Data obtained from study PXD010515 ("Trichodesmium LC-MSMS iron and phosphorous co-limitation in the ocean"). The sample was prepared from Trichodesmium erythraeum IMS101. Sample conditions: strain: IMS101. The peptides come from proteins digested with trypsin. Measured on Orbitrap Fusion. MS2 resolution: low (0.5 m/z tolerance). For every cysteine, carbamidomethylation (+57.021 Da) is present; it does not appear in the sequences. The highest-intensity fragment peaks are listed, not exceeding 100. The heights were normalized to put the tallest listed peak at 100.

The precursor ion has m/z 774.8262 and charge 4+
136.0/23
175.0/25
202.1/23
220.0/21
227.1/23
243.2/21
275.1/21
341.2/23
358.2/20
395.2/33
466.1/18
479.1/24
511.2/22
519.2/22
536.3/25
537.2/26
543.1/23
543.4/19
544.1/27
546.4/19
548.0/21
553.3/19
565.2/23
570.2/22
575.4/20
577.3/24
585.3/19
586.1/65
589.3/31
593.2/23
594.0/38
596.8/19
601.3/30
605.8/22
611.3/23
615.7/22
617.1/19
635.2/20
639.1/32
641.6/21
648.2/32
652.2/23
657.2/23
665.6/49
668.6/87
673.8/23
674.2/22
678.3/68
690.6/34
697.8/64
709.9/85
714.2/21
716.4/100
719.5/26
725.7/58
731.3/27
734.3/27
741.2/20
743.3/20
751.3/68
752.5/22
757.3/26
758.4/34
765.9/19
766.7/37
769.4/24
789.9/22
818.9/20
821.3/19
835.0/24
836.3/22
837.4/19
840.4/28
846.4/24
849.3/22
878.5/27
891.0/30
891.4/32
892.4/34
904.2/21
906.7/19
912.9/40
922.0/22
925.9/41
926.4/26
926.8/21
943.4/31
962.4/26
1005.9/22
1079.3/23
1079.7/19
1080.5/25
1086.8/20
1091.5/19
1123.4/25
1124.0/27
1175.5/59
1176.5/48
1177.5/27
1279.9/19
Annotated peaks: y5 at 593.2 | y6 at 690.6 | y8 at 892.4 | y11 at 1175.5 | y17(2+) at 925.9 | y18(2+) at 1005.9 | y19(2+) at 1079.7 | y20(2+) at 1123.4 | b3 at 202.1 | y2-NH3 at 243.2 | b7-H2O at 674.2 | b14-H2O(2+) or y14-H2O(2+) at 765.9 | Imm-Y at 136.0 | y11 isotope at 1176.5
Best hit: SGGCSENCSFCSQSVHHPGEDSPIYGLK
Chance of being right: 0.99
Not ruled out: none found
Modifications: only the fixed ones | Formula: C127H190N38O47S3 | Mass error: -1.6 ppm | Explained intensity: 14% | Bond coverage: 9 of 27 | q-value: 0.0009 | Protein match: Biotin synthase (bioB, Q10YQ3) | Protein positions: 94-121 | Species: Trichodesmium erythraeum | Residues whose order the peaks leave open: S1-G3, C4-C8, S12-H17, P18-E20, D21-S22, I24-K28